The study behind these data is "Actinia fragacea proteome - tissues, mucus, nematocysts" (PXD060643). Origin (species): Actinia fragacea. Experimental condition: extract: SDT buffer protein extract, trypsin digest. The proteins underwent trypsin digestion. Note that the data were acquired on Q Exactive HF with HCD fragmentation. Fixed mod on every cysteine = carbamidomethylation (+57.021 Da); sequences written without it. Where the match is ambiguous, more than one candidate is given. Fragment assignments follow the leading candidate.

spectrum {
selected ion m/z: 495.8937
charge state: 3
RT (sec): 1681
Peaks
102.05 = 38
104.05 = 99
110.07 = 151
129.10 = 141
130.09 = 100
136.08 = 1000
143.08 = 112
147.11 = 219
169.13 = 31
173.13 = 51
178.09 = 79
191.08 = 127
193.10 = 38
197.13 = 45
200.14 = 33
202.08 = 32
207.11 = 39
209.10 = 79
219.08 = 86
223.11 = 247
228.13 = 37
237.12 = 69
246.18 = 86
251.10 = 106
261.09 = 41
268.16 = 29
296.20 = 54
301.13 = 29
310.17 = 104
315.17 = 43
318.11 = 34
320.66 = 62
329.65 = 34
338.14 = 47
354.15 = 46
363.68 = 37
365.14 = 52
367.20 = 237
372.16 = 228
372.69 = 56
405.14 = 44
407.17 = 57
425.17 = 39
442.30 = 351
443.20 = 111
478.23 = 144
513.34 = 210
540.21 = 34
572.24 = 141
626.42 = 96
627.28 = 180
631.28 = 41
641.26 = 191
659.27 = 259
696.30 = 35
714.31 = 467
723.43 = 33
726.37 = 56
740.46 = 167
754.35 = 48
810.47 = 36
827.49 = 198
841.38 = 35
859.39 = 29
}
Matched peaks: y1 = 147.11 | y2 = 310.17 | y3 = 367.20 | y5 = 627.28 | y6 = 714.31 | b3 = 372.16 | b4 = 443.20 | b5 = 572.24 | b6 = 659.27 | b8 = 859.39 | y1-H2O = 129.10 | y1-NH3 = 130.09 | y4-H2O = 478.23 | y6-H2O = 696.30 | b3-H2O = 354.15 | b6-H2O = 641.26 | b7-H2O = 754.35 | b8-H2O = 841.38 | a2 = 207.11 | a6 = 631.28 | internal SM-CO = 191.08 | internal HA = 209.10 | internal SM = 219.08 | internal ME = 261.09 | internal YH = 301.13 | internal MEG = 318.11 | internal HAE = 338.14 | internal SMEG = 405.14 | internal HAES = 425.17 | imm(E) = 102.05 | imm(M) = 104.05 | imm(H) = 110.07 | imm(Y) = 136.08
Leading candidate: AYHAESISMEGYK
Probability: 0.99
Monoisotopic mass: 1484.6606 Da
Matched intensity: 64%
Backbone bonds with an ion: 9 of 12
Order taken from the database: A1-H3, M9-E10